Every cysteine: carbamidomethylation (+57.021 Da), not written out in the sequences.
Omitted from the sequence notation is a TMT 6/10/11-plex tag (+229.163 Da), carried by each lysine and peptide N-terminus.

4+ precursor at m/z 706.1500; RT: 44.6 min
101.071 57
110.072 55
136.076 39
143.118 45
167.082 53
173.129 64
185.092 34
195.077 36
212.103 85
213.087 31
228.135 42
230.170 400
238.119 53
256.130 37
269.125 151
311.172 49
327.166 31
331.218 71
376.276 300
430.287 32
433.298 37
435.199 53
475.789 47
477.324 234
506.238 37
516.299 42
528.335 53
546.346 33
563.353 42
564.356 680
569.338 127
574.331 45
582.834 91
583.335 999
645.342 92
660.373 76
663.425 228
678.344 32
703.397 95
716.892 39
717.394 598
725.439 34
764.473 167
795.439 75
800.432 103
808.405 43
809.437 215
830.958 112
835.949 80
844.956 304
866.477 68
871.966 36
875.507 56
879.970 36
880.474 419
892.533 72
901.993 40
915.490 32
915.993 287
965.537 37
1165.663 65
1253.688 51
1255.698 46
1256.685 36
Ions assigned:
376.276: y1 +K
477.324: y2 +T
564.356: y3 +S
663.425: y4 +V
764.473: y5 +T
892.533: y6 +Q
331.218: b1 +T
516.299: b3 +GQ
645.342: b4 +E
808.405: b5 +Y
1165.663: b6 +K
583.335: b6(2+)
660.373: b8(2+) +PG
717.394: b9(2+) +N
809.437: b11(2+) +PS
844.956: b12(2+) +A
880.474: b13(2+) +A
915.993: b14(2+) +A
546.346: y3-H2O
875.507: y6-NH3
574.331: b6-H2O(2+)
800.432: b11-H2O(2+)
835.949: b12-H2O(2+)
871.966: b13-NH3(2+)
167.082: internal PS-H2O
185.092: internal PS
212.103: internal NP
228.135: internal VQ
238.119: internal PSA-H2O
256.130: internal PSA
269.125: internal PGN
327.166: internal PSAA
101.071: imm(Q)
136.076: imm(Y)
230.170: cleaved tag
Candidate: TGQEYKPGNPSAAAVQTVSTK
Match probability: 0.99
Alternative assignments: none in contention
Mods: only the fixed ones; Monoisotopic mass: 2820.5590 Da; Precursor error: +4.2 ppm; Matched intensity: 80%; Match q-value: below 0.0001; Protein: Bifunctional glutamate/proline--tRNA ligase (Eprs1, Q8CGC7); Species: Mus musculus; Neutral mass: 2820.571 Da; Order not fixed by the main ion series: G2-Q3, P7-G8, P10-S11

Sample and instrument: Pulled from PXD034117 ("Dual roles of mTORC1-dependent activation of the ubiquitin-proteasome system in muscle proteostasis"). Sample from Mus musculus. Sample conditions: material: skeletal muscle. The protease used was trypsin. Source instrument: Q Exactive HF.